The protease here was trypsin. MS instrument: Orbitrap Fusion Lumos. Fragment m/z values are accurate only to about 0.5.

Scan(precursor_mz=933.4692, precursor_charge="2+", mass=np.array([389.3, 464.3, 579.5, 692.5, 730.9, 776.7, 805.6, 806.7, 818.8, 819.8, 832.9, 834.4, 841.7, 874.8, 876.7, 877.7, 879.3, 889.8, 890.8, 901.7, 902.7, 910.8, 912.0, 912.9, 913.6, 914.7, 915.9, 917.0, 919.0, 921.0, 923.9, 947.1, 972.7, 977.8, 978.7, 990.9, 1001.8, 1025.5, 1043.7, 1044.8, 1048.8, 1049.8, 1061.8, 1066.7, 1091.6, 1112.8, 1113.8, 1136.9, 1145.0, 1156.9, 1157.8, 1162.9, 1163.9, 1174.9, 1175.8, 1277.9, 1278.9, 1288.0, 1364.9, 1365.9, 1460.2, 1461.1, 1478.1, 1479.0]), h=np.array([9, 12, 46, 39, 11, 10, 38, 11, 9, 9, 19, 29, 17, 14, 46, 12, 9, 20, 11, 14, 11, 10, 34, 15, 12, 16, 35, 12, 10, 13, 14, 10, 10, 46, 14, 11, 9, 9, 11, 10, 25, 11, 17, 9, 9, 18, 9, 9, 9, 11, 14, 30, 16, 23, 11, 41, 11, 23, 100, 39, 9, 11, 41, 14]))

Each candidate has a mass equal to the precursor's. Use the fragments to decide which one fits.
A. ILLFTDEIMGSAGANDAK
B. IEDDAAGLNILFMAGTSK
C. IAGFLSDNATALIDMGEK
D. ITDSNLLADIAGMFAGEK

C, peptide IAGFLSDNATALIDMGEK. Matched b and y ions: 5 for A, 1 for B, 19 for C and 2 for D.

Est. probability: 99%
Identified fragments:
389.3: b4
579.5: y5
692.5: y6
805.6: y7
806.7: y7 iso1
818.8: b8
841.7: y16²⁺
876.7: y8
877.7: y8 iso1
889.8: b9
890.8: b9 iso1
972.7: b10-H2O
977.8: y9
978.7: y9 iso1
1043.7: b11-H2O
1048.8: y10
1049.8: y10 iso1
1061.8: b11
1156.9: b12-H2O
1157.8: b12-NH3
1162.9: y11
1163.9: y11 iso1
1174.9: b12
1175.8: b12 iso1
1277.9: y12
1278.9: y12 iso1
1288.0: b13
1364.9: y13
1365.9: y13 iso1
1478.1: y14
1479.0: y14 iso1